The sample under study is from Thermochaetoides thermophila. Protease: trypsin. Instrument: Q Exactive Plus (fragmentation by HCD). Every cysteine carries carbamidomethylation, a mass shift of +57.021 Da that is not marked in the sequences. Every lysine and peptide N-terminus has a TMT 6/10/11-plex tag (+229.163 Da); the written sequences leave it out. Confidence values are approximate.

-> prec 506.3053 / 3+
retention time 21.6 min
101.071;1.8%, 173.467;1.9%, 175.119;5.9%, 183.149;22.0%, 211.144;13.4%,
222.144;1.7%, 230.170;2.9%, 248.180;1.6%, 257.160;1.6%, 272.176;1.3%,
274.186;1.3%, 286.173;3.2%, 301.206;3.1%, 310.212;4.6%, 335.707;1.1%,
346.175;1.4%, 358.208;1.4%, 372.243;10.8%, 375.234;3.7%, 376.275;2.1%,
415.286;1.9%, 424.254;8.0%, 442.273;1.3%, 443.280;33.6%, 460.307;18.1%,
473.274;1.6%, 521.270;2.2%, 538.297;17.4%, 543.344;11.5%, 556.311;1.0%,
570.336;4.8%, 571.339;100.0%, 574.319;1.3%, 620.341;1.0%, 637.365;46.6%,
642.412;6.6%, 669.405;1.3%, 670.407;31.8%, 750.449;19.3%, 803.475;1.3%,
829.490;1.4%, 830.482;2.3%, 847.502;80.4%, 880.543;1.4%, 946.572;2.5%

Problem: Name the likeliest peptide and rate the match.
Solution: AAAQVPIVYTVR, probability 99%

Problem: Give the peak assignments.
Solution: 101.071 imm Q, 175.119 y_1, 183.149 internal-PI-CO, 211.144 internal-PI, 230.170 intact tag, 257.160 y_2-NH3, 274.186 y_2, 301.206 b_1, 310.212 internal-VPI, 358.208 y_3-NH3, 372.243 b_2, 375.234 y_3, 415.286 a_3, 424.254 y_7++, 443.280 b_3, 473.274 internal-PIVY, 521.270 y_4-NH3, 538.297 y_4, 543.344 a_4, 571.339 b_4, 574.319 internal-PIVYT, 620.341 y_5-NH3, 637.365 y_5, 642.412 a_5, 670.407 b_5, 750.449 y_6, 829.490 y_7-H2O, 830.482 y_7-NH3, 847.502 y_7, 880.543 b_7, 946.572 y_8

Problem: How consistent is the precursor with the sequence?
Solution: The calculated m/z equals 506.3065; accordingly, the error equals -2.3 ppm.

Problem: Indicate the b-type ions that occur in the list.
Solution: b1, b2, b3, b4, b5 and b7.

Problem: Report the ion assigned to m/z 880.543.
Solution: m/z 880.543, ion b_7, the first 7 residues (AAAQVPI), charge 1+.